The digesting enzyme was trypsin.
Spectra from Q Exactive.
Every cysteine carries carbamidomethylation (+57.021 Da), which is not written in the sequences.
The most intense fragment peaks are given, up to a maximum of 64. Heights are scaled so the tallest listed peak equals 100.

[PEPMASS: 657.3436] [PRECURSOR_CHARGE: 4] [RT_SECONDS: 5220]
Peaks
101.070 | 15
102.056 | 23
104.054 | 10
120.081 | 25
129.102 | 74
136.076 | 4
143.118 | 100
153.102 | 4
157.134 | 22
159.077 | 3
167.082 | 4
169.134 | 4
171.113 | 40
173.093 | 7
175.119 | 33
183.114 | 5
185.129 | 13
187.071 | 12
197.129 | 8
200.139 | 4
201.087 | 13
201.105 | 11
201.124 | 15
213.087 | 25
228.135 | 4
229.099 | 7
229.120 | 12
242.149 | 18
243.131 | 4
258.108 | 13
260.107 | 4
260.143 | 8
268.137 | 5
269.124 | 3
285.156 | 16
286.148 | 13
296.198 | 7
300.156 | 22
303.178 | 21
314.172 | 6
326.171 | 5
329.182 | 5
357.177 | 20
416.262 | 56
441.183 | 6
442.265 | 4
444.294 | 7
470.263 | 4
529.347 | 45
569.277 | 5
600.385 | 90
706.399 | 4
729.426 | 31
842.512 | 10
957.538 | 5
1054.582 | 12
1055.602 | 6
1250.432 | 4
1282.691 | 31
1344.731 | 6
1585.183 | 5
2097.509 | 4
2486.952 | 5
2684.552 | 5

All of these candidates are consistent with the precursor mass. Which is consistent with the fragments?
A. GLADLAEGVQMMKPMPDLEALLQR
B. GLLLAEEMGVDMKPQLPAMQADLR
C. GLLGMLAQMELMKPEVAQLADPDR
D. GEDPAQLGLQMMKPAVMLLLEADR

Result: A, GLADLAEGVQMMKPMPDLEALLQR.

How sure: 0.99
Ions assigned: 175.119 y1; 303.178 y2; 416.262 y3; 529.347 y4; 600.385 y5; 729.426 y6; 842.512 y7; 957.538 y8; 1054.582 y9; 1282.691 y11; 171.113 b2; 242.149 b3; 357.177 b4; 470.263 b5; 286.148 y2-NH3; 153.102 b2-H2O; 143.118 a2; 329.182 a4; 442.265 a5; 157.134 internal LA-CO; 159.077 internal AD-CO; 173.093 internal AE-CO; 185.129 internal LA; 187.071 internal AD; 200.139 internal VQ-CO; 201.087 internal AE; 201.105 internal PM-CO; 201.124 internal DL-CO; 213.087 internal PD; 228.135 internal VQ; 229.099 internal PM; 229.120 internal DL; 258.108 internal AEG; 260.107 internal QM; 260.143 internal MK; 285.156 internal GVQ; 300.156 internal LAD; 314.172 internal LAE; 326.171 internal PDL; 441.183 internal PMPD; 101.070 imm(Q); 102.056 imm(E); 104.054 imm(M)